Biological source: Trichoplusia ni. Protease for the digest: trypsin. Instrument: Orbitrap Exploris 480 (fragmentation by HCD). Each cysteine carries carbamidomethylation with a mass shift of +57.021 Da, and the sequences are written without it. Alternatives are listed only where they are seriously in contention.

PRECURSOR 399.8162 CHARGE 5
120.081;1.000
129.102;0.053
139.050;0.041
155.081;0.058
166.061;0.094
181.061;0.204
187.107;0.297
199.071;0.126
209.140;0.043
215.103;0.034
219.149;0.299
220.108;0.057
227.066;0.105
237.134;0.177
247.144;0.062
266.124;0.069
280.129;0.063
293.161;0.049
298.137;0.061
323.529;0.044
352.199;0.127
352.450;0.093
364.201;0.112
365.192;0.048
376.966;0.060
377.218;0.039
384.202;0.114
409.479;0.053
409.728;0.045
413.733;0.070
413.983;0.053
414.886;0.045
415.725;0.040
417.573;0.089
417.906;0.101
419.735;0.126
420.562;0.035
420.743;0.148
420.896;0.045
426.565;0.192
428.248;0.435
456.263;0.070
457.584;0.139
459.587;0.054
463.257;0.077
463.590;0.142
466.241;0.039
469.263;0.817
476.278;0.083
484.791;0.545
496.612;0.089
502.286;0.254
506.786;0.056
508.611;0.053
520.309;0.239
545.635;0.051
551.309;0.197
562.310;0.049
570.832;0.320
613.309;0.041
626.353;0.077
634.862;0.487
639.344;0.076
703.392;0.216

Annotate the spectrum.
120.081 -> imm F, 129.102 -> y1-H2O, 187.107 -> internal-DV-CO, 209.140 -> internal-VH-CO, 215.103 -> internal-DV, 219.149 -> internal-VF-CO, 227.066 -> b2-H2O, 237.134 -> internal-VH, 247.144 -> internal-VF, 266.124 -> internal-HQ, 323.529 -> y8+++, 365.192 -> internal-VHQ, 384.202 -> internal-FVH, 419.735 -> y7-NH3++, 428.248 -> y7++, 466.241 -> internal-VHQT, 469.263 -> y12+++, 476.278 -> y8-NH3++, 484.791 -> y8++, 502.286 -> y13+++, 520.309 -> y9++, 551.309 -> y14+++, 570.832 -> y10++, 626.353 -> y11-NH3++, 634.862 -> y11++, 703.392 -> y12++

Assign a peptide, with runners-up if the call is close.
EDVFVHQTAIARNNPRK 99%

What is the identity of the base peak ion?
The ion observed at m/z 120.081 is imm F. It represents the immonium ion of phenylalanine.

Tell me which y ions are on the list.
y7, y8, y9, y10, y11, y12, y13 and y14.